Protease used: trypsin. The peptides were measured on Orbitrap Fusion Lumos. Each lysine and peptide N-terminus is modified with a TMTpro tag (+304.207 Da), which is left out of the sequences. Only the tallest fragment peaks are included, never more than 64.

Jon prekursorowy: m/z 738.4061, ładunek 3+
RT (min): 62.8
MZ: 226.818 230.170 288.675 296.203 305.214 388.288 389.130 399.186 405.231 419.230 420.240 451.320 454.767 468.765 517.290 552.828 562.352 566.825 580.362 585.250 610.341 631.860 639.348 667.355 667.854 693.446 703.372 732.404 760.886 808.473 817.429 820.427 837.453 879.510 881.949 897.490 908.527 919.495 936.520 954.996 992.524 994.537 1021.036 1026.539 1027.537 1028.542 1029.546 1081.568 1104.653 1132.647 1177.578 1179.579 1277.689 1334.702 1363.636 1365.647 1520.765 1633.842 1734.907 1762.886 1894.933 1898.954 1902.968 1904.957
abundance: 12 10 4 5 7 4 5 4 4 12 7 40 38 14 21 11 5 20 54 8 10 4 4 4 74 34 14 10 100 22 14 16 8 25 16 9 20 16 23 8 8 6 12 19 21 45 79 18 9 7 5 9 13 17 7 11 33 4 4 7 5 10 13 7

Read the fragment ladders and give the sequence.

Precursor at m/z 738.4061 and 3+, hence neutral mass 2212.196 Da.

y ladder, starting at 19.018 for water plus a proton, read from the C-terminus:
y1 451.320: +432.302 = K(+304.21)
y2 580.362: +129.042 = E
y3 693.446: +113.084 = L/I
y4 808.473: +115.027 = D
y5 879.510: +71.037 = A
y6 994.537: +115.027 = D
y7 1081.568: +87.031 = S
y9 1277.689: +196.121 = possibly P + V (order not shown)
Going from the last y ion to the whole peptide (MH+): 935.51 = a stretch of undetermined residues

Reading the b ions from the N-terminus, with a proton (1.007) as the start:
b1 420.240: +419.233 = D with the terminal +304.21
b 837.453: +417.213 = a stretch of undetermined residues
b 936.520: +99.067 = V
b 1132.647: +196.127 = possibly P + V (order not shown)
b 1334.702: +202.055 = possibly D + S (order not shown)
b 1520.765: +186.063 = possibly W, or A + D, or E + G (order not shown)
b 1633.842: +113.077 = L/I
b 1762.886: +129.044 = E
MH+ - H2O - last b ion: 432.31 = K(+304.21)

Together the steps give D{417.213}V{196.127}SDADLEK, with each open stretch written as its mass. L = Leu or Ile.

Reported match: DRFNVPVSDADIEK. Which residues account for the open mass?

- RFN: calculated 417.212, observed 417.213
- PV: calculated 196.121, observed 196.127
Whole peptide: calculated 2212.198 Da, measured 2212.196.

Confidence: 99%
Fragment assignments:
  288.675 b2^2
  305.214 cleaved tag
  389.130 int. SDAD
  399.186 int. PVSD
  419.230 b4^2
  420.240 b1
  451.320 y1
  468.765 b5^2
  517.290 b6^2
  562.352 y2-18
  566.825 b7^2
  580.362 y2
  585.250 int. PVSDAD
  610.341 b8^2
  639.348 y9^2
  667.854 b9^2
  693.446 y3
  703.372 b10^2
  732.404 precursor-18^3
  760.886 b11^2
  808.473 y4
  817.429 b12^2
  820.427 b4-17
  837.453 b4
  879.510 y5
  881.949 b13^2
  897.490 y13^2
  908.527 a5
  919.495 b5-17
  936.520 b5
  994.537 y6
  1081.568 y7
  1104.653 a7
  1132.647 b7
  1277.689 y9
  1334.702 b9
  1520.765 b11
  1633.842 b12
  1734.907 a13
  1762.886 b13